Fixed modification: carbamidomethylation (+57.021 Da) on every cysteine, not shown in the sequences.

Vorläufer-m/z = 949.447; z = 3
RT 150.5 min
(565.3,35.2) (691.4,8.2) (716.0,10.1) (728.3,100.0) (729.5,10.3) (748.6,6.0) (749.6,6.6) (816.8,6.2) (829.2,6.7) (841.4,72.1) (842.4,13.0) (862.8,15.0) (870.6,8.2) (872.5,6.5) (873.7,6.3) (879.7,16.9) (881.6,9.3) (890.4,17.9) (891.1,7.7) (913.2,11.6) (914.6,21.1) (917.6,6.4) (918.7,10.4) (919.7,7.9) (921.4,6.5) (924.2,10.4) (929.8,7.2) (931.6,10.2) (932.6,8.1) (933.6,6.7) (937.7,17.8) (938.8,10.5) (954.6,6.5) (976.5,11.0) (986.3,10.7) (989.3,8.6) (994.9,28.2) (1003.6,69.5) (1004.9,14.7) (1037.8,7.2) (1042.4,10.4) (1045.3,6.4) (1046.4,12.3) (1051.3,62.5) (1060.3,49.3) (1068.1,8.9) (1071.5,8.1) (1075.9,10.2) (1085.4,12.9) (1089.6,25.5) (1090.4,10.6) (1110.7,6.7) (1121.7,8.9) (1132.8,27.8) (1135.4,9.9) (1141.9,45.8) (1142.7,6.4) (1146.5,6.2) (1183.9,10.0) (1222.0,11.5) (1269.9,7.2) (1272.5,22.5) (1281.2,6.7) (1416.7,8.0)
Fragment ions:
565.3	y4
728.3	y5 +Y
841.4	y6 +I
954.6	y7 +L
1416.7	y11
879.7	y14^2 +PML
976.5	b8
1089.6	b9 +L
716.0	b12^2 +PML
890.4	b15^2 +FSD
1003.6	b17^2 +IL
1060.3	b18^2 +I
1141.9	b19^2 +Y
1272.5	b21^2 +CT
870.6	y14-18^2
1071.5	b9-18
881.6	b15-18^2
729.5	y5 isotope
842.4	y6 isotope
1090.4	b9 isotope
Proposed sequence: FDDTQHMTLPMLFSDILIYCTER (confidence 99%)
Molecular formula: C126H192N30O39S3; Theoretical neutral mass: 2845.3125 Da; Share of listed intensity explained: 52%; Bond coverage: 9 of 22; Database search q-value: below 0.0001; Precursor neutral mass: 2845.319 Da; Order not shown by the fragments: F1-T8, P10-L12, F13-D15, C20-T21, E22-R23

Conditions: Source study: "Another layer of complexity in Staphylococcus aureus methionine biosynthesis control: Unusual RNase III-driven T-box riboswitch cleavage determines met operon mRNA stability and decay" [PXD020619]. Origin (species): Staphylococcus aureus subsp. aureus str. Newman. Sample details: strain: Newman; material: cells; medium: chemically defined medium without methionine; treatment: methionine addition after methionine deprivation; dose: 10 mM methionine; time: 240 min after methionine addition; method: Orbitrap Elite, label-free. Enzymatic digestion was performed using trypsin. Frag. method: CID. The fragment scans are low resolution (about ±0.5 m/z).